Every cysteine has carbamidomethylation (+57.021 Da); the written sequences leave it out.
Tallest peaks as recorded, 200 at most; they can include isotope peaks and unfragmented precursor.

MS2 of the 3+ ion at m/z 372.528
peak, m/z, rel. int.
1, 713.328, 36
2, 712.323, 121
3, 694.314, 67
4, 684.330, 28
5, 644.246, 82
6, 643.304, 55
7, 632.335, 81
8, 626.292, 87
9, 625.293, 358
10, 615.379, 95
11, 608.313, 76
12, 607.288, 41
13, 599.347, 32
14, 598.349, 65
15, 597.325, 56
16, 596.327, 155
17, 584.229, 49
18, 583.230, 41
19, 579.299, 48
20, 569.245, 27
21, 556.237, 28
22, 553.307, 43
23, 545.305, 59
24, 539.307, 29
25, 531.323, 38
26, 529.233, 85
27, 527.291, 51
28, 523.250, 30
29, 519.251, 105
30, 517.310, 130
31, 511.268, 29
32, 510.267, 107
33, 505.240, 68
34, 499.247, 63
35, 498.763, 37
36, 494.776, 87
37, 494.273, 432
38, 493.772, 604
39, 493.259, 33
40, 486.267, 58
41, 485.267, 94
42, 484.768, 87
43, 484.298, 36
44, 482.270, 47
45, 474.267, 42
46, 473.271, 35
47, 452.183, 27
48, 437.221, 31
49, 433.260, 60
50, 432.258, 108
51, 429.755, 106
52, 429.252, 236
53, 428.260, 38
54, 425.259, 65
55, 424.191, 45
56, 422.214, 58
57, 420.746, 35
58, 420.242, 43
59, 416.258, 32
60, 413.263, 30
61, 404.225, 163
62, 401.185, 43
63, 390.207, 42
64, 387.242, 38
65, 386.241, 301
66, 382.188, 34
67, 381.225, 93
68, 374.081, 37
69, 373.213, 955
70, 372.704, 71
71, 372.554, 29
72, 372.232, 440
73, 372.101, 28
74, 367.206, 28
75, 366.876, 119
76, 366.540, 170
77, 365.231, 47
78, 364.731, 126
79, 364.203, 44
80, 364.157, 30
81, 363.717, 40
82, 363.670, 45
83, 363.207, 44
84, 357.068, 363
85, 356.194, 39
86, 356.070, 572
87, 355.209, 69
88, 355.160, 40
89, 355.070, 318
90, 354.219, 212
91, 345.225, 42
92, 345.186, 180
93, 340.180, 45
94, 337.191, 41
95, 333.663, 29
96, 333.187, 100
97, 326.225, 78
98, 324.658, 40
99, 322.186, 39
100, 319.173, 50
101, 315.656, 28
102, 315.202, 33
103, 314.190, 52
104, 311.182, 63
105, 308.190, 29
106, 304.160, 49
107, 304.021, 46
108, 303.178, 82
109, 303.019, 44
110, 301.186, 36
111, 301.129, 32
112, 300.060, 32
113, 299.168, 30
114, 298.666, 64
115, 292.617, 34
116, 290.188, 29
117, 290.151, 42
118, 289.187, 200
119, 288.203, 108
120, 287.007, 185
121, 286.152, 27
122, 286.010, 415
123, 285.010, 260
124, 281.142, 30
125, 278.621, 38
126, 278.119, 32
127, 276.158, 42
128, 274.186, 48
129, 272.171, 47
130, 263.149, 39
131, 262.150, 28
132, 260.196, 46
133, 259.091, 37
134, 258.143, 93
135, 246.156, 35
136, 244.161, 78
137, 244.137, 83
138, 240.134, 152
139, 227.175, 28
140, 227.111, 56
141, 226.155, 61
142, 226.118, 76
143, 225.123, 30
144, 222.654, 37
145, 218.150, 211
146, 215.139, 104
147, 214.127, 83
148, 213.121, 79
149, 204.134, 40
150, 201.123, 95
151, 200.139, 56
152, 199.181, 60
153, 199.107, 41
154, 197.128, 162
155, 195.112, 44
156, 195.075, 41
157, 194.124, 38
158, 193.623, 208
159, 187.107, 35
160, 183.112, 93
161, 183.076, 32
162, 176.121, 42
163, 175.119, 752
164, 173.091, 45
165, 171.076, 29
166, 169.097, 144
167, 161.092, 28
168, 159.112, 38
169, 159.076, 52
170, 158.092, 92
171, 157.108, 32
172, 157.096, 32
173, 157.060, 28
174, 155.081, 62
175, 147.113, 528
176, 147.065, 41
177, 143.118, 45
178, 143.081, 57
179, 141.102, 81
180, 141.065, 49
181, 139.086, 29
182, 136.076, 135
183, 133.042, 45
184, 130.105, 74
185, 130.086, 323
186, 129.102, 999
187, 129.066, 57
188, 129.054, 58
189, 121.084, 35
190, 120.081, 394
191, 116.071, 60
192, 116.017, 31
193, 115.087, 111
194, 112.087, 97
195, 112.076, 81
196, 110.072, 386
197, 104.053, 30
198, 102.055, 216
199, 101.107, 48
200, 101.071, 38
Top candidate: ELREDSPAAK 0.99
Chemical formula: C46H78N14O18; Theoretical neutral mass: 1114.5619 Da; Backbone bonds with an ion: 7 of 9; Protein: Periaxin (Prx, O55103); Measured neutral mass: 1114.562 Da
Fragment assignments:
147.113  y1 +K
218.150  y2 +A
289.187  y3 +A
386.241  y4 +P
193.623  y4²⁺
473.271  y5 +S
437.221  y8²⁺ +RED
493.772  y9²⁺ +L
643.304  b5
129.102  y1-H2O
130.086  y1-NH3
200.139  y2-H2O
201.123  y2-NH3
225.123  b2-H2O
381.225  b3-H2O
510.267  b4-H2O
625.293  b5-H2O
712.323  b6-H2O
102.055  a1
215.139  a2
240.134  internal-PAA
101.107  Imm-K
112.087  Imm-R-NH3
130.105  y1-H2O 13C
194.124  y4²⁺ 13C
290.188  y3 13C
387.242  y4 13C
494.273  y9²⁺ 13C
494.776  y9²⁺ 13C2
511.268  b4-H2O 13C
626.292  b5-H2O 13C
713.328  b6-H2O 13C

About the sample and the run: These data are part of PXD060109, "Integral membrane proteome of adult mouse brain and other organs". The sample material stems from Mus musculus. Recorded for this sample: genotype: wild type; material: skeletal muscle; extract: integral membrane fraction (carbonate-extracted); time: adult. The protein sample was treated with trypsin for digestion.